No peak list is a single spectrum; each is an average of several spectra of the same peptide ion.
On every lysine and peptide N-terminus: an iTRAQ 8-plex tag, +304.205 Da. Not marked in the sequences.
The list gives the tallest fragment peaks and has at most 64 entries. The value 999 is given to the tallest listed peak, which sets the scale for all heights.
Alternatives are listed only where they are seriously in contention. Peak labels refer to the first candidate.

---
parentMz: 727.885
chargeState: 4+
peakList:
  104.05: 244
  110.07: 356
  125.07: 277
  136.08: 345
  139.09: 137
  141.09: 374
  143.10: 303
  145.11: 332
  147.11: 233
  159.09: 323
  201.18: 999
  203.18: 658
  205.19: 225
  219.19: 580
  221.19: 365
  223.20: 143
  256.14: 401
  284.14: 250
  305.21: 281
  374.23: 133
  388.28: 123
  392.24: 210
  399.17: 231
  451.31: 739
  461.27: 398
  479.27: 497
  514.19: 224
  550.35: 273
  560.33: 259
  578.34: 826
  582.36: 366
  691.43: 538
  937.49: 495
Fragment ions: 578.34 (b(3)) | 451.31 (y(1)) | 691.43 (b(4)) | 479.27 (b(2)) | 937.49 (b(6)) | 256.14 (internal-PW-CO) | 461.27 (b(2)-H2O) | 582.36 (y(2)) | 159.09 (imm. W) | 305.21 (cleaved tag) | 550.35 (a(3)) | 560.33 (b(3)-H2O) | 284.14 (internal-PW) | 104.05 (imm. M) | 399.17 (internal-PWD) | 514.19 (internal-PWDD) | 392.24 (b(1))
Possible sequences: {"SSVLMDVKPWDDETDMK": "90%"}
Modified residues: only the fixed ones
Chemical formula: C106[13C]21H206N29[15N]3O40S2
Calculated monoisotopic mass: 2907.5126 Da
Bonds covered: 7 of 16
Source protein: Elongation factor 1-beta 2 (At5g19510, Q9SCX3)
Organism: Arabidopsis thaliana
Stretches of unproven order: M5-D6, V7-D15

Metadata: Source organism: Arabidopsis thaliana. The spectra were recorded with HCD fragmentation.